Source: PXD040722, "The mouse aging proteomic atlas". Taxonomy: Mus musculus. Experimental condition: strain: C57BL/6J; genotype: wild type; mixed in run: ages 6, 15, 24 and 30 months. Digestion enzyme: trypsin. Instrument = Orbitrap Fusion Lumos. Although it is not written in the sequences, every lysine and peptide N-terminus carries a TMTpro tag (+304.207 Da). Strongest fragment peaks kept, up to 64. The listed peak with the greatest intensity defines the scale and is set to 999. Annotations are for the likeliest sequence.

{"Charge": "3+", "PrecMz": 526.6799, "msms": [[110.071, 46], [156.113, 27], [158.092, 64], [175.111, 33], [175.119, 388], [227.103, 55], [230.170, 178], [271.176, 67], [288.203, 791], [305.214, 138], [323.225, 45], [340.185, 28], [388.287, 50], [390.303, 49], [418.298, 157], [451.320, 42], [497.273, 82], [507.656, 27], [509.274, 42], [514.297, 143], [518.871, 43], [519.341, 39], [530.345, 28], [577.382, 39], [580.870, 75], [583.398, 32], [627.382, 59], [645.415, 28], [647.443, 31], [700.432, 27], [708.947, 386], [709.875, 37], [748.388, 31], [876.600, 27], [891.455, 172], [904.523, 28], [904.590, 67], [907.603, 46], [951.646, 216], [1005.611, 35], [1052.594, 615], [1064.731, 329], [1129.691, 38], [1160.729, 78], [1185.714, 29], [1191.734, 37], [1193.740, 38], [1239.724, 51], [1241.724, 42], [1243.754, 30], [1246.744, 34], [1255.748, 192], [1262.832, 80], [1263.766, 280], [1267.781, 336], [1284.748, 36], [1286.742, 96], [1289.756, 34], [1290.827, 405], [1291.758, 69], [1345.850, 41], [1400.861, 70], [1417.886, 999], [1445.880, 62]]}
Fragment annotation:
175.119: y1 +R
288.203: y2 +L
514.297: y4 +PE
627.382: y5 +L
530.345: y6++ +K
1160.729: y7 +T
580.870: y7++
418.298: b1 +I
519.341: b2 +T
951.646: b3 +K
1064.731: b4 +L
1290.827: b6 +PE
158.092: y1-NH3
271.176: y2-NH3
497.273: y4-NH3
390.303: a1
1262.832: a6
340.185: internal-LPE
647.443: internal-TKL
305.214: intact tag
Match: ITKLPELR - probable, 95%
Monoisotopic mass: 1577.0162 Da | Matched intensity: 41% | Observed mass: 1577.018 Da